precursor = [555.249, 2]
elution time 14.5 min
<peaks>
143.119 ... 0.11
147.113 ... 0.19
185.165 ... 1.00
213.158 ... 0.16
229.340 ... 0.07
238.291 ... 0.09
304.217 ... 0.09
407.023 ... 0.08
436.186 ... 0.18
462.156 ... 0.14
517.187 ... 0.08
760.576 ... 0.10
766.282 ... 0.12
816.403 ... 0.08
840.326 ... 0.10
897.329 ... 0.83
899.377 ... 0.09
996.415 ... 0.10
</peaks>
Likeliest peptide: IVGGW[Dioxidation]EC[Carbamidomethyl]EK
How sure: 85%
Elemental formula: C47H72N12O17S
Explained intensity: 75%
Backbone bonds with an ion: 5 of 8
Neutral mass: 1108.483 Da
Residues the ladder does not order: G4-E6, C7-E8
Assigned peaks: 147.113 is y1, 436.186 is y3, 840.326 is y6, 897.329 is y7, 996.415 is y8, 213.158 is b2, 766.282 is y5-NH3, 185.165 is a2

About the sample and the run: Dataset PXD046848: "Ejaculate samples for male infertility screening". Species: Homo sapiens. The sample: material: whole ejaculate; clinical group: healthy normozoospermic fertile. The enzyme used for digestion was trypsin. These spectra were measured on Q Exactive HF.